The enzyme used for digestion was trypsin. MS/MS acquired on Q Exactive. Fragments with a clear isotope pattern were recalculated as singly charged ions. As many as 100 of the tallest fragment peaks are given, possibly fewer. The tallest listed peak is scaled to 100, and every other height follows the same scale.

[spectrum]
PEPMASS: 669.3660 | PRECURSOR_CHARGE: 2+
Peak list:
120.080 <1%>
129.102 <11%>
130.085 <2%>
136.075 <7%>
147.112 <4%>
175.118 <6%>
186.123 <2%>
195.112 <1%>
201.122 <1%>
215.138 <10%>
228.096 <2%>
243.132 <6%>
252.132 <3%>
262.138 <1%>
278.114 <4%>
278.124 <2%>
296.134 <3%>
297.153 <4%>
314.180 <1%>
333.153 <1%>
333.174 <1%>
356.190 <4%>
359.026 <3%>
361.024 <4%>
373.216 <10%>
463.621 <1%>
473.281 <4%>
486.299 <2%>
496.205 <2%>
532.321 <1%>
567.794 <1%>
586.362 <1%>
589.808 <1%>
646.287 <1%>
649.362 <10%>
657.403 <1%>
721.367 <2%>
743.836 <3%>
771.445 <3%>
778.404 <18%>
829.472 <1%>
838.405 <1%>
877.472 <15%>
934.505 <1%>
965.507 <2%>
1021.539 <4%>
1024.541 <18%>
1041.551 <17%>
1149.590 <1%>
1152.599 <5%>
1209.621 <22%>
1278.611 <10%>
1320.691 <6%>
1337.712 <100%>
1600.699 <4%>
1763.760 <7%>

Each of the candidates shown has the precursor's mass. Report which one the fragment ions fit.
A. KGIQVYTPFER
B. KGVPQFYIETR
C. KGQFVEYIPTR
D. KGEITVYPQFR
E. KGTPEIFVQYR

Select C (KGQFVEYIPTR). For the b and y ions, the match counts are 4 for A, 4 for B, 12 for C, 4 for D and 4 for E.

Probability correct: 0.99
Assignments: {"p": 1337.712, "y(10)": 1209.621, "y(6)": 778.404, "y(8)": 1024.541, "y(7)": 877.472, "y(5)": 649.362, "y(3)": 373.216, "imm. Y": 136.075, "y(1)": 175.118, "y(9)": 1152.599, "y(3)-NH3": 356.190, "b(3)-NH3": 297.153, "b(8)": 965.507, "y(4)": 486.299, "b(2)": 186.123, "int(GQF)": 333.153, "b(3)": 314.180, "y(9)-H2O++": 567.794, "imm. F": 120.080}